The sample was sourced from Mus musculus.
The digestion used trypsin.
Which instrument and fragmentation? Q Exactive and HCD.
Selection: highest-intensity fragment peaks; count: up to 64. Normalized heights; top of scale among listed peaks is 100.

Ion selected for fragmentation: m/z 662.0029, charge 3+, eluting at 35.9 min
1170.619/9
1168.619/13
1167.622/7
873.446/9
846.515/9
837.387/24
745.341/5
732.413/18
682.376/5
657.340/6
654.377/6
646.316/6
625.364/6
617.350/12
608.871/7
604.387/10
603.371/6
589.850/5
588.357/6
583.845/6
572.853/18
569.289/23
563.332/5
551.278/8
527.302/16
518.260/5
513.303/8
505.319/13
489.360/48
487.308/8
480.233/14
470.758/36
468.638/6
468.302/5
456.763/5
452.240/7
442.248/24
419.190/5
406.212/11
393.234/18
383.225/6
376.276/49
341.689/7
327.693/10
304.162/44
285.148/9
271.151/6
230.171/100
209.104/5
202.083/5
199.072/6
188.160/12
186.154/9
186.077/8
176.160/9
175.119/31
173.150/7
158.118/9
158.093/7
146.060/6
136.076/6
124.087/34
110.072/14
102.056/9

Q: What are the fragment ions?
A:
E immonium 102.056
H immonium 110.072
y1-NH3 158.093
y1 175.119
intact tag 230.171
b3^2 285.148
y2 304.162
b4^2 341.689
b1 383.225
b5^2 406.212
y3 419.190
y4 518.260
b3-H2O 551.278
b3 569.289
y5 646.316
a4 654.377
b4 682.376
y7 873.446

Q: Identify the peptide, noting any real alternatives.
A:
1. (tmt)-H(ox)GEIESNVNLQVDER: probable

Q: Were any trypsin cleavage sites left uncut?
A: No.

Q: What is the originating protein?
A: Titin (Ttn, A2ASS6), residues 9421 to 9435.

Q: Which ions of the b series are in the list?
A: b1, b3, b4 and b5.

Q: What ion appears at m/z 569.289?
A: At m/z 569.289: b3, corresponding to the first 3 residues (HGE), charge 1+.